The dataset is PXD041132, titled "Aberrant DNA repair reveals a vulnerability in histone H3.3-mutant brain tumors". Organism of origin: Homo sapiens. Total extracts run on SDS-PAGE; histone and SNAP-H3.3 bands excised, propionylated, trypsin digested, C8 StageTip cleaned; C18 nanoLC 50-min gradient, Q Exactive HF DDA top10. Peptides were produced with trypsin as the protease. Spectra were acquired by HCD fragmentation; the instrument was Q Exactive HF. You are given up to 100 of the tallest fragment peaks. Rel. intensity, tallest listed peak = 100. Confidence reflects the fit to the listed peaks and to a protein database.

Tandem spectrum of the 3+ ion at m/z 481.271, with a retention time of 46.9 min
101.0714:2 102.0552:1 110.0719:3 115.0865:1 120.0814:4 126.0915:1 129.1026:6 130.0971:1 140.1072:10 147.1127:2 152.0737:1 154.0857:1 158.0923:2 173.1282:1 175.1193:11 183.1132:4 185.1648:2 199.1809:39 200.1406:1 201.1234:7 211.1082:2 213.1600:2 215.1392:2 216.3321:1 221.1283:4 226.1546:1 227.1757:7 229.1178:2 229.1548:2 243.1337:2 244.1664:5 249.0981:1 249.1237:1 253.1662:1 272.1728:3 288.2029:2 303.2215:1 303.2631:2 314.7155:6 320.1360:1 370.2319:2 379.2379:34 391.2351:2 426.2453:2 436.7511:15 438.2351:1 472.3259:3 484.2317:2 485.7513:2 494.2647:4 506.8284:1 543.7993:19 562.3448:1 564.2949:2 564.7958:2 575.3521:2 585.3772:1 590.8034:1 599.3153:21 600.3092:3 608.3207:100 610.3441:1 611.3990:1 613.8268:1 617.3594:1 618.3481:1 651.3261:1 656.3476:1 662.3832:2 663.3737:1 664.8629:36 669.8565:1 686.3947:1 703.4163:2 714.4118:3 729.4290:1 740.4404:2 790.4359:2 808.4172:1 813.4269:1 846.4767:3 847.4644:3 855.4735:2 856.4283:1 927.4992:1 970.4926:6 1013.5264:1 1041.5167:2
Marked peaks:
y(1)	175.12
y(2)	288.20
y(3)	472.33
y(4)^2+	314.72
y(5)^2+	379.24
y(6)^2+	436.75
y(7)^2+	494.26
y(8)^2+	543.80
y(9)^2+	608.32
y(10)^2+	664.86
b(2)	227.18
b(8)	970.49
b(8)^2+	485.75
y(1)-NH3	158.09
y(4)-NH3	611.40
y(5)-NH3	740.44
y(5)-H2O^2+	370.23
y(6)-NH3	855.47
y(9)-H2O^2+	599.32
y(10)-NH3^2+	656.35
a(2)	199.18
int(EV-CO)	201.12
int(EV-H2O)	211.11
int(IE-CO)	215.14
int(EV)	229.12
int(IE)	243.13
immonium E	102.06
First choice: LIEVDDERK[Propionyl]LR
Confidence: good
Elemental formula: C62H108N18O21
Backbone bonds with an ion: 10 of 10
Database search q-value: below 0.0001
Species: Homo sapiens
Neutral mass: 1440.791 Da
Order not fixed by the main ion series: none